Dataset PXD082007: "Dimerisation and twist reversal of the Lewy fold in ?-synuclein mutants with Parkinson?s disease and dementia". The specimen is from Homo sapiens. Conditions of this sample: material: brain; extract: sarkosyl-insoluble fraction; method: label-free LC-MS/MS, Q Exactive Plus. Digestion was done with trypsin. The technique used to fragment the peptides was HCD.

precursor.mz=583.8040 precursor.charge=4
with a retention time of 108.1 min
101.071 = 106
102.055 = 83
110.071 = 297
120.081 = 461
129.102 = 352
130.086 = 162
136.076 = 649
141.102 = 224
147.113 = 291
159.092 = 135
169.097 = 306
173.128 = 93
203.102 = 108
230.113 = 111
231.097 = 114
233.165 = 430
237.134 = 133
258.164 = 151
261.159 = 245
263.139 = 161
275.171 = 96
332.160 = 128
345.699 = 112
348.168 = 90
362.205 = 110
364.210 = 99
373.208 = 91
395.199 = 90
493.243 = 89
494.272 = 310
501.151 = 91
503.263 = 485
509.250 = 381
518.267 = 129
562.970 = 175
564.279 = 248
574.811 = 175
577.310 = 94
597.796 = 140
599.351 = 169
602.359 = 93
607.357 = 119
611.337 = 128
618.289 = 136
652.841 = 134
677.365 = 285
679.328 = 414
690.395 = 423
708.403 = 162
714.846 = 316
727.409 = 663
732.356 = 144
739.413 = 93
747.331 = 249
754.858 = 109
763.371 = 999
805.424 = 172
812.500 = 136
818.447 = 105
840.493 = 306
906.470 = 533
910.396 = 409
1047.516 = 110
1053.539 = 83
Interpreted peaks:
ion	m/z
y1 +K	147.113
y7	818.447
y9 +ND	1047.516
y10²⁺ +F	597.796
y11²⁺ +Y	679.328
y12²⁺ +A	714.846
y13²⁺ +P	763.371
y13³⁺	509.250
b2 +VH	237.134
b4 +SA	395.199
b5 +V	494.272
b6 +I	607.357
b7 +T	708.403
y1-H2O	129.102
y1-NH3	130.086
y13-NH3²⁺	754.858
b7-H2O	690.395
b7-H2O²⁺	345.699
internal PA-CO	141.102
internal PA	169.097
internal PAY	332.160
Imm-Q	101.071
Imm-H	110.071
Imm-F	120.081
Imm-Y	136.076
Possible peptides:
1) VHSAVITVPAYFNDSQRQATK, almost certain
Mods: none
Calculated mass: 2331.1971 Da
Precursor mass error: -4.4 ppm
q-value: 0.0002
Source protein: Heat shock-related 70 kDa protein 2 (HSPA2, P54652)
Protein positions: 140-160
Organism: Homo sapiens
Precursor neutral mass: 2331.187 Da
Further peaks fit a co-eluting peptide: IRLSEQIYEDPMQK (3+), giving y2 275.171, y4 503.263, b5 599.351, y5 618.289, b6 727.409, y6 747.331, b7 840.493, y7 910.396